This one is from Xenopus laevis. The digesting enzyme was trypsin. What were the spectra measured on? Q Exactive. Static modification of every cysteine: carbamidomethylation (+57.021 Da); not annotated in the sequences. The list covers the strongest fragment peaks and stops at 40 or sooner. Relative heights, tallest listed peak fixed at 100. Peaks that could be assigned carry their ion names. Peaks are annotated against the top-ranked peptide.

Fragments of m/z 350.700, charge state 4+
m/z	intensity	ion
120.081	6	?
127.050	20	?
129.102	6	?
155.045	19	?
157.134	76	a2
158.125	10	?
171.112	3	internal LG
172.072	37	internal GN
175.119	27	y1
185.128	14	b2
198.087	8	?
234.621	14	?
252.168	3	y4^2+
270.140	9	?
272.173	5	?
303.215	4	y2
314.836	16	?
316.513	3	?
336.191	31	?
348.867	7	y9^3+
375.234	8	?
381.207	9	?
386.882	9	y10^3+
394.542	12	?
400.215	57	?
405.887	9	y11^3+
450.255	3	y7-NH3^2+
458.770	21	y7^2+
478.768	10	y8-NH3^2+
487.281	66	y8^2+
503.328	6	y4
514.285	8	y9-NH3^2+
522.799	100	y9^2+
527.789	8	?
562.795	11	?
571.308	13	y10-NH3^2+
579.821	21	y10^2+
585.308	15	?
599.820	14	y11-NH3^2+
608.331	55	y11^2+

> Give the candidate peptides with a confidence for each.
1. ALGNAGQRESIKR - firm

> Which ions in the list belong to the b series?
b2.